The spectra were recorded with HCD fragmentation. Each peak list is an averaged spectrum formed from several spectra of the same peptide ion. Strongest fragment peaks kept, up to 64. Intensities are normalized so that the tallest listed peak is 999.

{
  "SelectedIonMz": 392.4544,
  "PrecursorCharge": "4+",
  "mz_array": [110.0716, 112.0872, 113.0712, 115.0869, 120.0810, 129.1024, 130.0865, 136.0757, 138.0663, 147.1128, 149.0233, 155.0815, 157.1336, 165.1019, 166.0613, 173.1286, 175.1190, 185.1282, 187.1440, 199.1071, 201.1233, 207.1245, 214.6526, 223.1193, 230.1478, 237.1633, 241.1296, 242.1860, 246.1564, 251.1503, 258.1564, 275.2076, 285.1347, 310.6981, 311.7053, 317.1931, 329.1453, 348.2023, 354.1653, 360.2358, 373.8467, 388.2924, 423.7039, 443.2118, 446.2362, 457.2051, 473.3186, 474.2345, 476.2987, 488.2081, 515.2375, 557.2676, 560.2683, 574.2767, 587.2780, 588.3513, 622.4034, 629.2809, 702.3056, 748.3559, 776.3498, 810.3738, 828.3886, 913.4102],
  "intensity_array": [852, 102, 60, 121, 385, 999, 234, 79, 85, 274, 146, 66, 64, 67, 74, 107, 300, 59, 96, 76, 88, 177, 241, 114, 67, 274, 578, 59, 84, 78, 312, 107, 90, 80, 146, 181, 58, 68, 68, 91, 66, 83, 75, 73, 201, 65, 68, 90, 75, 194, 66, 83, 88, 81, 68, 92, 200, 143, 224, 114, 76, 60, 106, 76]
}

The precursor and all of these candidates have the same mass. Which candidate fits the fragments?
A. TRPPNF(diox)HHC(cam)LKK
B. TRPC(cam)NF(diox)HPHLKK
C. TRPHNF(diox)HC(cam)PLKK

B; TRPC(cam)NF(diox)HPHLKK. Matching the b and y ions to the spectrum gives 5 for A, 9 for B and 5 for C.

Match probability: 99%
Peak identities:
immonium H 110.0716
immonium R-NH3 112.0872
immonium F 120.0810
y1-H2O 129.1024
y1-NH3 130.0865
y1 147.1128
b2-NH3 241.1296
b2 258.1564
y2 275.2076
y5++ 311.7053
internal PHL 348.2023
y3 388.2924
b11+++ 474.2345
internal PHLK 476.2987
b4 515.2375
y5 622.4034
b5 629.2809